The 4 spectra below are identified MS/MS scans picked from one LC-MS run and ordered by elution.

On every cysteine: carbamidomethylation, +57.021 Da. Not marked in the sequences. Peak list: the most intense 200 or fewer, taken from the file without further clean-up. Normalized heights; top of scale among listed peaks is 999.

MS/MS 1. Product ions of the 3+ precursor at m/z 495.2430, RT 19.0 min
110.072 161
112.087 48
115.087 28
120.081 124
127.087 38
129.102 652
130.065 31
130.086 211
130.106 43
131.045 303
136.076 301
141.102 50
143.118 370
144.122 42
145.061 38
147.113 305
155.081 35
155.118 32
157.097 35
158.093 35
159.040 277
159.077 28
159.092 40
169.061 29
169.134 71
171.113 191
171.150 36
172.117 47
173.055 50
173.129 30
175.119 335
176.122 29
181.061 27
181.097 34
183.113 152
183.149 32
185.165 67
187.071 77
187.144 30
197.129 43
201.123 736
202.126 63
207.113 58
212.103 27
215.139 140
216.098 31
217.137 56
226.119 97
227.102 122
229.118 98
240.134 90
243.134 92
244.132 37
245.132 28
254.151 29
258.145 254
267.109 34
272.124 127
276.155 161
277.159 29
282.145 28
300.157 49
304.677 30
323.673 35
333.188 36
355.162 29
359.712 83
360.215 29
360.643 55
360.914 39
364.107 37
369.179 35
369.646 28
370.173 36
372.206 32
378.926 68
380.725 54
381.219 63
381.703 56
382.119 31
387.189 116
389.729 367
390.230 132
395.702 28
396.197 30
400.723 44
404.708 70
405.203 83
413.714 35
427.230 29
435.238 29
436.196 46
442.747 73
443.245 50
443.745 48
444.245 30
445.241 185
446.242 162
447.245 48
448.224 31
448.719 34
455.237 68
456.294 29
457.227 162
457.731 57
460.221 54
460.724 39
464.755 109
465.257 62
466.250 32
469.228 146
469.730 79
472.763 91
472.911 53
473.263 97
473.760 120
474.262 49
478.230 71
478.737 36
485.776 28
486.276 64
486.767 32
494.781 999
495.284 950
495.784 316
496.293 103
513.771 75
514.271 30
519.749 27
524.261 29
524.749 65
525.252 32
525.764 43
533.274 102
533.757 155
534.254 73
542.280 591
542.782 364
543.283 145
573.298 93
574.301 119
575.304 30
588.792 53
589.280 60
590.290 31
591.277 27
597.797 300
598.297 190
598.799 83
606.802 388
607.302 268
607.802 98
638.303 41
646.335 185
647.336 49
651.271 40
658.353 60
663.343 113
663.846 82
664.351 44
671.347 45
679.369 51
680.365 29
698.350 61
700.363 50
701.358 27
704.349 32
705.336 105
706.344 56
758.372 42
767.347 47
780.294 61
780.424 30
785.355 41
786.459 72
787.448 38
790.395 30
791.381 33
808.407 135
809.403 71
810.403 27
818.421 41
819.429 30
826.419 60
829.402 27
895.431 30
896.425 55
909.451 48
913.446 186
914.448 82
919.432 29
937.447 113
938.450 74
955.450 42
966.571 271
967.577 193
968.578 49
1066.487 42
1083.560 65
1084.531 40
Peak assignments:
  129.102 y1-H2O+
  542.280 y9++
  606.802 y10++
  542.782 y9++ isotope
  147.113 y1+
  131.045 a1+
  597.797 y10-H2O++
  159.040 b1+
  607.302 y10++ isotope
  258.145 y2-H2O+
  130.086 y1-NH3+
  598.297 y10-H2O++ isotope
  913.446 y7+
  457.227 y7++
  110.072 imm. H
  276.155 y2+
  543.283 y9++ 2nd isotope
  808.407 y6-H2O+
  272.124 b2+
  387.189 y3-H2O+
  663.343 y11++
  533.274 y9-H2O++
  607.802 y10++ 2nd isotope
  598.799 y10-H2O++ 2nd isotope
  405.203 y3+
  914.448 y7+ isotope
  663.846 y11++ isotope
  513.771 y8++
  809.403 y6-H2O+ isotope
  404.708 y6-H2O++
  1083.560 y9+
  698.350 y5+
  826.419 y6+
  457.731 y7++ isotope
  896.425 y7-NH3+
  300.157 int LEG
  112.087 imm. R-NH3
  664.351 y11++ 2nd isotope
  130.106 y1-H2O+ isotope
  244.132 a2+
  413.714 y6++
  448.719 y7-NH3++
  448.224 y7-H2O++
  130.065 y2-NH3++
  895.431 y7-H2O+
  514.271 y8++ isotope
  277.159 y2+ isotope
  282.145 int LEG-H2O
  810.403 y6-H2O+ 2nd isotope
Hits:
  (carb)-DLEGLSQRHEEK, high
Molecular formula: C60H98N20O24 | Share of listed intensity explained: 35% | Protein: Myosin-9 (MYH9, P35579) | Position in protein: 1393-1404 | Species: Homo sapiens | Precursor neutral mass: 1482.707 Da

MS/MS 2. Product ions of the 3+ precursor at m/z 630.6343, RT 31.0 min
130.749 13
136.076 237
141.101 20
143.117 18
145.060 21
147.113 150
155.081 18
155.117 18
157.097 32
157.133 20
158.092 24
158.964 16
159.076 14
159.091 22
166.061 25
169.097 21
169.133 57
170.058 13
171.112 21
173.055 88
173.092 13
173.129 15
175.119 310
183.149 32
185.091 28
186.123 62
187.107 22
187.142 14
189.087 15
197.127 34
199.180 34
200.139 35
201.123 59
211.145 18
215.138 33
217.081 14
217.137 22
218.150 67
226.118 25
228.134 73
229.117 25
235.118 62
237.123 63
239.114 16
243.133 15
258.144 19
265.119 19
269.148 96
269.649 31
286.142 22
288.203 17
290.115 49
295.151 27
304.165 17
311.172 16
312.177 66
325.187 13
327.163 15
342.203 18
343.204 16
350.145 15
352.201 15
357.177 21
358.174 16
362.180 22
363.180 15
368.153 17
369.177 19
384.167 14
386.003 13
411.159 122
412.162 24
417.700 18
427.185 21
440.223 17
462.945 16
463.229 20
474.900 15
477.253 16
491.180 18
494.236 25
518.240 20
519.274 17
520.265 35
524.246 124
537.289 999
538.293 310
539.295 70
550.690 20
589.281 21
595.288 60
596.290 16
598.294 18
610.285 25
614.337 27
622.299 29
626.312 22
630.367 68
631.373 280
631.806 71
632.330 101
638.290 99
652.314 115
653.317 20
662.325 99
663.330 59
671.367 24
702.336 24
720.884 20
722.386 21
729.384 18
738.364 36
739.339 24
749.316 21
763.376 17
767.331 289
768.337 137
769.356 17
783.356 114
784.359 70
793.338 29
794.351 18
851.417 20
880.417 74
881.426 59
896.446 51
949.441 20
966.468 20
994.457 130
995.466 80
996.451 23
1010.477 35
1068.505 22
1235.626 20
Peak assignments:
  537.289 y4+
  175.119 y1+
  538.293 y4+ isotope
  767.331 b6+
  768.337 b6+ isotope
  994.457 b8+
  524.246 b4+
  411.159 b3+
  652.314 y5+
  783.356 y6+
  638.290 b5+
  269.148 y4++
  173.055 b1+
  995.466 b8+ isotope
  880.417 b7+
  228.134 int LN
  539.295 y4+ 2nd isotope
  784.359 y6+ isotope
  312.177 y2+
  881.426 b7+ isotope
  896.446 y7+
  1010.477 y8+
  200.139 int LN-CO
  520.265 y4-NH3+
  215.138 int EL-CO
  269.649 y4++ isotope
  295.151 y2-NH3+
  226.118 int PQ
  494.236 int HLNE
  158.092 y1-NH3+
  739.339 a6+
  412.162 b3+ isotope
  749.316 b6-H2O+
  357.177 int LNE
  145.060 a1+
  653.317 y5+ isotope
  966.468 a8+
  519.274 y4-H2O+
  239.114 int TH
  243.133 int EL
  363.180 int PQH
  384.167 b6++
Hits:
  (carb)-ETHLNELNIMDPQHR, high
Molecular formula: C78H124N26O27S | Share of listed intensity explained: 57% | Protein: SAM and SH3 domain-containing protein 3 (SASH3, O75995) | Position in protein: 289-303 | Species: Homo sapiens | Precursor neutral mass: 1888.881 Da

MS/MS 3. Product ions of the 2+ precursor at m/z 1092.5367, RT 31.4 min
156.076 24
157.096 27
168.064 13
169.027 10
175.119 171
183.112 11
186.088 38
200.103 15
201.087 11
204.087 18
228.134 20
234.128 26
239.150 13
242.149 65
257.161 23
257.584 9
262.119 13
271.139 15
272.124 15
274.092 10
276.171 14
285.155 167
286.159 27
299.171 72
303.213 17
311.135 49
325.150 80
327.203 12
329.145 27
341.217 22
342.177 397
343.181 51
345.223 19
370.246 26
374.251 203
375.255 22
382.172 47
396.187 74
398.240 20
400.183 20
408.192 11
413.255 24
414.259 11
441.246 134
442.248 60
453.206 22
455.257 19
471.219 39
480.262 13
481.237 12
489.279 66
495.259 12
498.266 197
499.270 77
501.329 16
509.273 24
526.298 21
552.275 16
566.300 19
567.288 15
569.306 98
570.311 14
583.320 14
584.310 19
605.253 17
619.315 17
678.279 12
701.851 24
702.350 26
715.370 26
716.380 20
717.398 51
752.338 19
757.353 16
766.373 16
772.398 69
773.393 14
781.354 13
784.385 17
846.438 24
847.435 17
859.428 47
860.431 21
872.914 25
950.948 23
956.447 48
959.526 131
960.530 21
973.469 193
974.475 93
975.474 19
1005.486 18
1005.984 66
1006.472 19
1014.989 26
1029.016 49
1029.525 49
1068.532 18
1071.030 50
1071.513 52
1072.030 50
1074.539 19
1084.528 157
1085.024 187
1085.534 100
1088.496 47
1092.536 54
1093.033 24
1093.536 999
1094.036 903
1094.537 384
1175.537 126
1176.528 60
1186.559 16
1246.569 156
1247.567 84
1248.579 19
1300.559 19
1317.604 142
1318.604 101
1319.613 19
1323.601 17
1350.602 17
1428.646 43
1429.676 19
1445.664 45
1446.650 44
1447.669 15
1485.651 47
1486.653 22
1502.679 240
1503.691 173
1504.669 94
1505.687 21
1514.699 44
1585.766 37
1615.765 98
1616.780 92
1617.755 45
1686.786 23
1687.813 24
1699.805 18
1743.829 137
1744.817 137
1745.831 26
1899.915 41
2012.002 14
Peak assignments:
  342.177 b3+
  1502.679 y15+
  374.251 y3+
  498.266 b5+
  973.469 y9+
  1503.691 y15+ isotope
  175.119 y1+
  285.155 b2+
  1246.569 y12+
  1317.604 y13+
  1743.829 y18+
  441.246 b4+
  1175.537 y11+
  1318.604 y13+ isotope
  569.306 b6+
  1615.765 y16+
  974.475 y9+ isotope
  1616.780 y16+ isotope
  1247.567 y12+ isotope
  325.150 b3-NH3+
  499.270 b5+ isotope
  299.171 int LGQ
  772.398 y7+
  489.279 y4+
  1005.984 y21-NH3++
  242.149 int GAL
  442.248 b4+ isotope
  1092.536 prec++
  343.181 b3+ isotope
  956.447 y9-NH3+
  1088.496 y10+
  859.428 y8+
  1485.651 y15-NH3+
  1445.664 y14+
  1428.646 y14-NH3+
  1899.915 y20+
  186.088 int QG
  157.096 b1+
  286.159 b2+ isotope
  715.370 y6+
  1093.033 prec++ isotope
  1686.786 y17+
  257.161 a2+
  341.217 int VGAL
  1486.653 y15-NH3+ isotope
  375.255 y3+ isotope
  860.431 y8+ isotope
  228.134 int VGA
  716.380 y6+ isotope
  1248.579 y12+ 2nd isotope
  1319.613 y13+ 2nd isotope
  975.474 y9+ 2nd isotope
  1005.486 b21++
  303.213 y2+
  552.275 b6-NH3+
  200.103 int QA
  271.139 int QAA
  570.311 b6+ isotope
  480.262 b5-H2O+
  481.237 b5-NH3+
Hits:
  (carb)-LQGVGALGQAASDNSGPEDAKR, high
Molecular formula: C88H146N30O35 | Share of listed intensity explained: 47% | Precursor neutral mass: 2183.059 Da

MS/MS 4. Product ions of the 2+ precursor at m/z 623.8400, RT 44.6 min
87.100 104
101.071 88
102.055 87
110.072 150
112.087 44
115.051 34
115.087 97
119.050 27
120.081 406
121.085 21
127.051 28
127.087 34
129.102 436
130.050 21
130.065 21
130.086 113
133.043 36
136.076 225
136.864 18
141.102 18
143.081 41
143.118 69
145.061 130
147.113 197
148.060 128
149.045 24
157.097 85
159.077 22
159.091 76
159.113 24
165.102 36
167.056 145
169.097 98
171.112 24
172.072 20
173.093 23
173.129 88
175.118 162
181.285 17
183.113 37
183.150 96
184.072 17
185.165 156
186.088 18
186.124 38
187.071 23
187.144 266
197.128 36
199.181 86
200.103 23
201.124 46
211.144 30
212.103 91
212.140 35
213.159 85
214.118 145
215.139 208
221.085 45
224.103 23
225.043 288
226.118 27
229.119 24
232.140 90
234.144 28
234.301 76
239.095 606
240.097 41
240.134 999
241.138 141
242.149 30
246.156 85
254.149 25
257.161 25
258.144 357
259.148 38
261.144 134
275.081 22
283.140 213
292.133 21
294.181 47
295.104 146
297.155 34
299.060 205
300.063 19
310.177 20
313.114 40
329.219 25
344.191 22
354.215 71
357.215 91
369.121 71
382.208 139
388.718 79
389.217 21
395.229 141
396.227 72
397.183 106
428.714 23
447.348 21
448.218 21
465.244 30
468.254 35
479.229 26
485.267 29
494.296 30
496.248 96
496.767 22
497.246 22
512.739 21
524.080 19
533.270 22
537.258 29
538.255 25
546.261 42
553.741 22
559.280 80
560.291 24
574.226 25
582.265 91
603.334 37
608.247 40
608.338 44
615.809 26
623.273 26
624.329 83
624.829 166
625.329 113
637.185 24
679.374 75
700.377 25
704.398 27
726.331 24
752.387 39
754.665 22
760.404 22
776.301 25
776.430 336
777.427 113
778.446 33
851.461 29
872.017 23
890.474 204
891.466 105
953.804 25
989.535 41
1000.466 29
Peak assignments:
  240.134 b2-H2O+
  129.102 y1-H2O+
  120.081 imm. F
  258.144 b2+
  776.430 y7+
  283.140 int NPA
  890.474 y8+
  147.113 y1+
  241.138 b2-H2O+ isotope
  395.229 y3+
  382.208 int VNPA
  145.061 b1+
  130.086 y1-NH3+
  777.427 y7+ isotope
  397.183 int NPAN
  357.215 b3+
  388.718 y7++
  679.374 y6+
  294.181 y2+
  608.338 y5+
  989.535 y9+
  259.148 b2+ isotope
  494.296 y4+
  329.219 a3+
  121.085 imm. F isotope
  389.217 y7++ isotope
Hits:
  (carb)-TLVNPANVTFK, fairly high
Molecular formula: C56H91N15O17 | Share of listed intensity explained: 38% | Protein: Acyl-protein thioesterase 1 (LYPLA1, O75608) | Position in protein: 191-201 | Species: Homo sapiens | Precursor neutral mass: 1245.665 Da

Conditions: Species: Homo sapiens. Experimental condition: material: lung tissue; clinical group: lung squamous cell carcinoma tumor; method: label-free LC-MS/MS, Q Exactive, basic reversed-phase fractionation; fraction: bRPLC fraction 11. The peptides result from digestion with trypsin. Fragmentation technique: HCD.